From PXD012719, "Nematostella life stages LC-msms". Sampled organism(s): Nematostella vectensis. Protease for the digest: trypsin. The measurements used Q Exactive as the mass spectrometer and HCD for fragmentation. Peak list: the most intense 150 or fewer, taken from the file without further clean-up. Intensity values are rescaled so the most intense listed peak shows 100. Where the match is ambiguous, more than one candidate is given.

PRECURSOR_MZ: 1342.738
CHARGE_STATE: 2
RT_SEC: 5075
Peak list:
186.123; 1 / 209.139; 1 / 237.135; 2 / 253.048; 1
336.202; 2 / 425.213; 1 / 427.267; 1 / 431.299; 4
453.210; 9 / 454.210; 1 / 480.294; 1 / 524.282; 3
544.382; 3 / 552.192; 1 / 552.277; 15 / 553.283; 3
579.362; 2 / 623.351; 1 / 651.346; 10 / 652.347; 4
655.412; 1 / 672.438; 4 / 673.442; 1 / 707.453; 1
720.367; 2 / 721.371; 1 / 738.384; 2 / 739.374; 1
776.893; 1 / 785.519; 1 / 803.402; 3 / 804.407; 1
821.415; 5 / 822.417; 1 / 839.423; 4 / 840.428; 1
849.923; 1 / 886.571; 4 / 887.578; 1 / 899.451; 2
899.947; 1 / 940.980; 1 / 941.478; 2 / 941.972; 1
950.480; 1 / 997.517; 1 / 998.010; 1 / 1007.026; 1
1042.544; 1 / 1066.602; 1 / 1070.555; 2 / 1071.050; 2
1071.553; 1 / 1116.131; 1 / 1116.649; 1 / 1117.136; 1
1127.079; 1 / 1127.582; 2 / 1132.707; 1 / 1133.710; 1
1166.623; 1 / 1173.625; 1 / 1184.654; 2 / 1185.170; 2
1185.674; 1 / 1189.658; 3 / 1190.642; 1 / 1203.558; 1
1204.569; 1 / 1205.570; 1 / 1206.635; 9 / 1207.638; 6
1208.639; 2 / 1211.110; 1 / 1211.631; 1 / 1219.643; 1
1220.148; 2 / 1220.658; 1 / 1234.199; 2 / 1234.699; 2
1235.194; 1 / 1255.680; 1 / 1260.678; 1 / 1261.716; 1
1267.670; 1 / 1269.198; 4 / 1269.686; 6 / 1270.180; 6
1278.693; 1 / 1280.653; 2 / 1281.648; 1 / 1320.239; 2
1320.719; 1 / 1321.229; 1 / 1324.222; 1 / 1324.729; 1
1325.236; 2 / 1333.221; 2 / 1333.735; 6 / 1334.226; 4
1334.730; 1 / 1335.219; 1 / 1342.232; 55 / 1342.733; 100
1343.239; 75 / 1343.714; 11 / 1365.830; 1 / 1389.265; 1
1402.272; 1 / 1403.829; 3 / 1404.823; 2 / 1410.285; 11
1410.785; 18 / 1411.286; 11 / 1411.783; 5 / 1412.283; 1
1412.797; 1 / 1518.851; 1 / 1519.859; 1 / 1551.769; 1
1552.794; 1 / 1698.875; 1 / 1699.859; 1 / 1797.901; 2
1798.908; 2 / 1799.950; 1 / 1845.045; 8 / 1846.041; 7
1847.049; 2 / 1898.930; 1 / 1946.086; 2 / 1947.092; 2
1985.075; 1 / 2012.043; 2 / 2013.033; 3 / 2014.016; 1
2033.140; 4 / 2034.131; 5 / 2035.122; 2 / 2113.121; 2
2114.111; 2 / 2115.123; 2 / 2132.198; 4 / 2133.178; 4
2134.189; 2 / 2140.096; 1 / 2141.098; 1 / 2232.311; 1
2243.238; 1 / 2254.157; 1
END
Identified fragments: 209.14: VH-CO internal, 237.14: VH internal, 336.20: VHV internal, 425.21: a4, 453.21: b4, 454.21: b4 iso1, 524.28: a5, 552.28: b5, 553.28: b5 iso1, 623.35: a6, 651.35: b6, 652.35: b6 iso1, 720.37: b7-H2O, 721.37: b7-H2O iso1, 738.38: b7, 821.42: b8-H2O, 822.42: b8-H2O iso1, 839.42: b8, 840.43: b8 iso1, 849.92: b16 2+, 899.45: b17 2+, 899.95: b17 2+ iso1, 940.98: b18-H2O 2+, 941.48: b18-NH3 2+, 941.97: b18-NH3 2+ iso1, 997.52: b19-H2O 2+, 998.01: b19-NH3 2+, 1070.56: b20 2+, 1071.05: b20 2+ iso1, 1071.55: b20 2+ iso2, 1116.65: y20 2+, 1127.08: b21 2+, 1185.17: y21 2+, 1185.67: y21 2+ iso1, 1211.63: b22-NH3 2+, 1220.15: b22 2+, 1220.66: b22 2+ iso1, 1260.68: b23-H2O 2+, 1269.69: b23 2+, 1270.18: b23 2+ iso1, 1280.65: b12, 1281.65: b12 iso1, 1333.74: p-H2O 2+, 1334.23: p-H2O 2+ iso1, 1334.73: p-H2O 2+ iso2, 1342.73: p 2+, 1343.24: p 2+ iso1, 1551.77: b15, 1797.90: b17, 1798.91: b17 iso1, 1898.93: b18, 2012.04: b19, 2013.03: b19 iso1, 2140.10: b20, 2141.10: b20 iso1
Putative IDs: {"SEVHVVSTPTKDAAEFVTIQLK[Carboxymethyl]VK": "75%"}